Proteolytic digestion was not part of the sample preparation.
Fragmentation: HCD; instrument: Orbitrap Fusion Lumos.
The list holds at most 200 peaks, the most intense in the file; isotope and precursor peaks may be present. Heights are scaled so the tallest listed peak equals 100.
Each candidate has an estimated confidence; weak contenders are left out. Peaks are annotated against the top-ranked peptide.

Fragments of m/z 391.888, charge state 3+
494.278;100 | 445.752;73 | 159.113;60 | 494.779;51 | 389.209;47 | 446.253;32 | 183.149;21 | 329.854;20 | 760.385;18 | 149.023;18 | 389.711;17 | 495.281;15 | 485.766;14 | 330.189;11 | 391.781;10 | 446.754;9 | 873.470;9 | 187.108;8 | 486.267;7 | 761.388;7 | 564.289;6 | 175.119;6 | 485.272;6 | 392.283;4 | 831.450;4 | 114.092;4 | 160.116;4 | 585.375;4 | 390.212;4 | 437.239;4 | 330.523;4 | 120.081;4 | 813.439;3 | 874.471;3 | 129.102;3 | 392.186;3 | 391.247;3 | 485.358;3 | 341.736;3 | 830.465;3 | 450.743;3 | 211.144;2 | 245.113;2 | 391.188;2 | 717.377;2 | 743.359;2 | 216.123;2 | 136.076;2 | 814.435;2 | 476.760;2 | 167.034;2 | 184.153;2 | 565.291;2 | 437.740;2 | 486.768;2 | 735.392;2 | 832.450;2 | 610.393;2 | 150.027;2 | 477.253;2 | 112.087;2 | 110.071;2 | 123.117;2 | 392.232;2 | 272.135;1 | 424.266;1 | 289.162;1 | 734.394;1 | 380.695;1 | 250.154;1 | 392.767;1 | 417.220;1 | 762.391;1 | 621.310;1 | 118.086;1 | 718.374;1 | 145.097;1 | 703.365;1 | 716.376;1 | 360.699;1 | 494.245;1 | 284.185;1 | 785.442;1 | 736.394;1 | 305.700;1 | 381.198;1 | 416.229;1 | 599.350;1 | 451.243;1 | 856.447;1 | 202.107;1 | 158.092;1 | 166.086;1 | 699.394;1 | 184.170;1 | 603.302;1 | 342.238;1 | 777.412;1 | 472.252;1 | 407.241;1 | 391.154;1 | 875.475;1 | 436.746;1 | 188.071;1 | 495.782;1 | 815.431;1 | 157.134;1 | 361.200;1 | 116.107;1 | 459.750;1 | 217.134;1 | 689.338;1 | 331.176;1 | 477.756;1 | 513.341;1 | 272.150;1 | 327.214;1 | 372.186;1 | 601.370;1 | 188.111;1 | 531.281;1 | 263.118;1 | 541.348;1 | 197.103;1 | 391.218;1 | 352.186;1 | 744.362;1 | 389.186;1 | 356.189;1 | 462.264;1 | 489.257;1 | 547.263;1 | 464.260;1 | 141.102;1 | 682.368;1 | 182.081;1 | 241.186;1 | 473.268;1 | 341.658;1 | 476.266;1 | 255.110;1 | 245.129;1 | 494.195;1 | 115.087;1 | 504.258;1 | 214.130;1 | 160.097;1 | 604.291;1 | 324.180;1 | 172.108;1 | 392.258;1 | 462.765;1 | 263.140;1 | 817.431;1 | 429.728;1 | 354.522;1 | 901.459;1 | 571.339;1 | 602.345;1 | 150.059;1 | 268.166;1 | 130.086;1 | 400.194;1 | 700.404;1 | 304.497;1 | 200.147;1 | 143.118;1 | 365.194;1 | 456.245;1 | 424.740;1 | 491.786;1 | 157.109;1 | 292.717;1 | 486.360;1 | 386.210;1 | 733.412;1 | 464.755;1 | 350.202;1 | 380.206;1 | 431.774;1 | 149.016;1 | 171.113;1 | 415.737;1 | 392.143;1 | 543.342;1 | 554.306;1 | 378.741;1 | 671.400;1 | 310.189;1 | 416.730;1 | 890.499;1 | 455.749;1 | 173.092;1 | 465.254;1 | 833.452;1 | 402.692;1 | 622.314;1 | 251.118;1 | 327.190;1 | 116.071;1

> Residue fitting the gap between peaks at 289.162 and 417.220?
The two peaks differ by 128.058; this matches glutamine (Q), residue mass 128.059.

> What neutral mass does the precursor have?
1172.642 Da, found by subtracting 1.00728 from the m/z and multiplying the difference by 3.

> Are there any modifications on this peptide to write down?
No.

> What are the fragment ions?
- imm(R-NH3), 112.087
- imm(F), 120.081
- internal IG-CO, 143.118
- y(1)-H2O, 157.109
- y(1)-NH3, 158.092
- a(2), 159.113
- a(2) 13C, 160.116
- internal IG, 171.113
- y(1), 175.119
- internal PI-CO, 183.149
- internal PI-CO 13C, 184.153
- b(2), 187.108
- b(2) 13C, 188.111
- internal PI, 211.144
- internal GR, 214.130
- internal PIG, 268.166
- y(2)-NH3, 272.135
- y(2), 289.162
- internal IGR, 327.214
- y(8)+++, 329.854
- y(8)+++ 13C, 330.189
- y(8)+++ 13C2, 330.523
- y(5)-NH3++, 352.186
- y(5)++, 360.699
- internal GRF, 361.200
- y(6)-NH3++, 380.695
- y(6)-NH3++ 13C, 381.198
- parent-NH3+++, 386.210
- y(6)++, 389.209
- y(6)++ 13C, 389.711
- y(6)++ 13C2, 390.212
- y(3)-NH3, 400.194
- y(3), 417.220
- internal PIGR, 424.266
- y(7)-NH3++, 437.239
- y(7)-NH3++ 13C, 437.740
- y(7)++, 445.752
- y(7)++ 13C, 446.253
- y(7)++ 13C2, 446.754
- y(8)-NH3++, 485.766
- y(8)-NH3++ 13C, 486.267
- y(8)-NH3++ 13C2, 486.768
- internal GRFQ, 489.257
- y(8)++, 494.278
- y(8)++ 13C, 494.779
- y(8)++ 13C2, 495.281
- y(8)++ 13C3, 495.782
- y(4)-NH3, 547.263
- y(4), 564.289
- y(4) 13C, 565.291
- internal PIGRF, 571.339
- internal PIGRFQ, 699.394
- y(5)-NH3, 703.365
- y(6)-NH3, 760.385
- y(6)-NH3 13C, 761.388
- y(6)-NH3 13C2, 762.391
- y(6), 777.412
- y(7)-NH3, 873.470
- y(7)-NH3 13C, 874.471
- y(7)-NH3 13C2, 875.475
- y(7), 890.499

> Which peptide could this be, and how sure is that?
SVPIGRFQNR, probability 0.99